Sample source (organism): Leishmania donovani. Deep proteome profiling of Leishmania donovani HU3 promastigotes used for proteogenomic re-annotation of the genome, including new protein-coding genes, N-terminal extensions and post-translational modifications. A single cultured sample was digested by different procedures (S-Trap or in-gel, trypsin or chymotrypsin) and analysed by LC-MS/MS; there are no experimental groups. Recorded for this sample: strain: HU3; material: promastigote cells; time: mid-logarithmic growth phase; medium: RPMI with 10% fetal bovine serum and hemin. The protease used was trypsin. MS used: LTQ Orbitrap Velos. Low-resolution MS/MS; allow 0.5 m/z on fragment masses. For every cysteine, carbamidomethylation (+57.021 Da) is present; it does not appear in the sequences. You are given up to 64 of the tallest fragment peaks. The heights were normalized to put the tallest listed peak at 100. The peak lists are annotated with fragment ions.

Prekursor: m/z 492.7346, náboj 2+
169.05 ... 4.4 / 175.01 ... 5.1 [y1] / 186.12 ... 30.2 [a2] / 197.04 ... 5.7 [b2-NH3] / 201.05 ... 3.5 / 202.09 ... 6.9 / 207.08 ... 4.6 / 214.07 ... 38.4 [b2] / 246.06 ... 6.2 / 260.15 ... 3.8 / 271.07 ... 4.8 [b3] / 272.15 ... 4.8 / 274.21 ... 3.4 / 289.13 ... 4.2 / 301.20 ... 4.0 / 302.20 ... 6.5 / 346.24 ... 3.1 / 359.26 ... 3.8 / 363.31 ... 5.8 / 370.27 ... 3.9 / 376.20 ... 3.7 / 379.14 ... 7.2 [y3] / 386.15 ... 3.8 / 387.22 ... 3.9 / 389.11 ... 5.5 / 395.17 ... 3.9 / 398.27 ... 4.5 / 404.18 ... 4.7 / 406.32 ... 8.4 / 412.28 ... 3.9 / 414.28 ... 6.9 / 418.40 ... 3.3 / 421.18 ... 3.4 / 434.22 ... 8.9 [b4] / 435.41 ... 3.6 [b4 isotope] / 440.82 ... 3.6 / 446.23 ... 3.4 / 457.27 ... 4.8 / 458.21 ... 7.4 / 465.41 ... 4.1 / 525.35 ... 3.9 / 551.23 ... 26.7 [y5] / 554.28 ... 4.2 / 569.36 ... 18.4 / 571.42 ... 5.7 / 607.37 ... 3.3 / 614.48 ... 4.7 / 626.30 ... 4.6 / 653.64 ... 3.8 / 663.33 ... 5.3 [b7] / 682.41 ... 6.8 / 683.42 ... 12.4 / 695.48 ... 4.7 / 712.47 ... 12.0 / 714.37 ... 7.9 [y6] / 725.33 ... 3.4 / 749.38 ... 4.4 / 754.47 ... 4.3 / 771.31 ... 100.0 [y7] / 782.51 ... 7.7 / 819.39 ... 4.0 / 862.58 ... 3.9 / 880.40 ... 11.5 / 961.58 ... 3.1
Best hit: NVGYGDGFR 99%
Backbone bonds with an ion: 6 of 8 | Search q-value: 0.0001 | Species: Leishmania donovani | Neutral mass: 983.455 Da